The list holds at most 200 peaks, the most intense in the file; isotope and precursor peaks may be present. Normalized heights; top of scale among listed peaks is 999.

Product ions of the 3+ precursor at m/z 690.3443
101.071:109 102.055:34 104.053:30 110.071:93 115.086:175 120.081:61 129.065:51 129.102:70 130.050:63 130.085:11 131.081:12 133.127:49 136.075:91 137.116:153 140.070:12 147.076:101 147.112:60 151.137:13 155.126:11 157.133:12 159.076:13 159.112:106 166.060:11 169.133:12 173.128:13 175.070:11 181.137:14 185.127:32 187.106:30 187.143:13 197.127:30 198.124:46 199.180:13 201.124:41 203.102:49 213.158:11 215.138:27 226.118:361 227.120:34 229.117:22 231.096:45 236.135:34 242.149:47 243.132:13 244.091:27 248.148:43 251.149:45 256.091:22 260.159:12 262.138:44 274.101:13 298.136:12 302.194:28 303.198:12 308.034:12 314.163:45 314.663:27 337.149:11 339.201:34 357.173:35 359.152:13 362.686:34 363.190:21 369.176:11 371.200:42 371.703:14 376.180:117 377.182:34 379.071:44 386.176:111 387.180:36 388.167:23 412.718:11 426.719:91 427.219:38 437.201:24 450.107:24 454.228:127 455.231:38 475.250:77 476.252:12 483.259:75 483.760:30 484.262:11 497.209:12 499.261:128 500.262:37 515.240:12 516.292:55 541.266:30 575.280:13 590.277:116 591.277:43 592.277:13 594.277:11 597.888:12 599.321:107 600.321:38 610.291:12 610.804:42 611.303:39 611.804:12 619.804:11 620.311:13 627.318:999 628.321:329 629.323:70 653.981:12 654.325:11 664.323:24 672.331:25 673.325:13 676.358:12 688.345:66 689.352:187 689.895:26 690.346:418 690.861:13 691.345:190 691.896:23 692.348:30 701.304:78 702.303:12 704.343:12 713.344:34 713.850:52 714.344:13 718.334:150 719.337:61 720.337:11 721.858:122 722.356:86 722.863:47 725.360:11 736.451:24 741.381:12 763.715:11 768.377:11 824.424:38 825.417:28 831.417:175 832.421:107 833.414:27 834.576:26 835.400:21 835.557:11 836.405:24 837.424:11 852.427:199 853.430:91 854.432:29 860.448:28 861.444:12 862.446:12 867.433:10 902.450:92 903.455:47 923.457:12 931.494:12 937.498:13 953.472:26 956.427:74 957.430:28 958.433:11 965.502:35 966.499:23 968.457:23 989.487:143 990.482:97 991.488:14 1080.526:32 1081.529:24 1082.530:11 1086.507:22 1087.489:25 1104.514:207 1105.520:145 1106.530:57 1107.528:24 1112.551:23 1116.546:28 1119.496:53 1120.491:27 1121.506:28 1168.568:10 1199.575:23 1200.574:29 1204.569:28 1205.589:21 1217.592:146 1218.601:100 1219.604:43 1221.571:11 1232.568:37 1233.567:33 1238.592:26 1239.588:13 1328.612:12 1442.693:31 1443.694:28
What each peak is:
ion	m/z
y1	147.112
y2	262.138
y3	376.180
y4	475.250
y5	590.277
y6	718.334
y7	831.417
y8	902.450
y9	989.487
y10	1104.514
y11	1217.592
y12 2+	673.325
y13	1442.693
y13 2+	721.858
b4	386.176
b5	499.261
b6	627.318
b6 2+	314.163
b7 2+	362.686
b8	852.427
b8 2+	426.719
b9	965.502
b9 2+	483.259
b10	1080.526
b12	1238.592
b12 2+	619.804
b13 2+	676.358
y1-H2O	129.102
y1-NH3	130.085
y3-NH3	359.152
y6-NH3	701.304
y10-H2O	1086.507
y10-NH3	1087.489
y11-H2O	1199.575
y11-NH3	1200.574
y12-NH3	1328.612
y12-H2O 2+	664.323
y13-NH3 2+	713.344
y15-H2O 2+	833.414
b6-NH3	610.291
b8-NH3	835.400
b11-H2O 2+	575.280
b12-NH3	1221.571
b12-H2O 2+	610.804
a6	599.321
p 3+	690.346
SA-CO internal	131.081
AL-CO internal	157.133
SA internal	159.076
AL internal	185.127
QP-CO internal	198.124
DI-CO internal	201.124
QP internal	226.118
DI internal	229.117
IQ internal	242.149
QD internal	244.091
DSA-H2O internal	256.091
DSA internal	274.101
IQP internal	339.201
DIQ internal	357.173
DIQP internal	454.228
imm. Q	101.071
QP internal isotope	227.120
b6 2+ isotope	314.663
b7 2+ isotope	363.190
y3 isotope	377.182
b4 isotope	387.180
b8 2+ isotope	427.219
DIQP internal isotope	455.231
y4 isotope	476.252
b9 2+ isotope	483.760
b9 2+ 2nd isotope	484.262
b5 isotope	500.262
y5 isotope	591.277
y5 2nd isotope	592.277
a6 isotope	600.321
b12-H2O 2+ isotope	611.303
b12-H2O 2+ 2nd isotope	611.804
b12 2+ isotope	620.311
b6 isotope	628.321
b6 2nd isotope	629.323
y6-NH3 isotope	702.303
y13-NH3 2+ isotope	713.850
y6 isotope	719.337
y6 2nd isotope	720.337
y13 2+ isotope	722.356
y13 2+ 2nd isotope	722.863
y7 isotope	832.421
b8 isotope	853.430
b8 2nd isotope	854.432
y8 isotope	903.455
b9 isotope	966.499
y9 isotope	990.482
y9 2nd isotope	991.488
b10 isotope	1081.529
b10 2nd isotope	1082.530
y10 isotope	1105.520
y10 2nd isotope	1106.530
y10 3rd isotope	1107.528
y11 isotope	1218.601
y11 2nd isotope	1219.604
b12 isotope	1239.588
y13 isotope	1443.694
Candidates, best first:
1. GRGDIQPQLDSALQDVNDK (confidence 0.99)
Modified residues: none
Precursor mass error: -3.6 ppm
Observed mass: 2068.011 Da

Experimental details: The sample was obtained from Homo sapiens. Recorded for this sample: extract: whole proteome; method: triplex SILAC (light/medium/heavy), basic reversed-phase fractionation, Q Exactive; silac mix: light lenalidomide 1 uM, medium lenalidomide 10 uM, heavy DMSO; fraction: 17. Enzyme used for proteolysis: trypsin. Precursor fragmentation: HCD.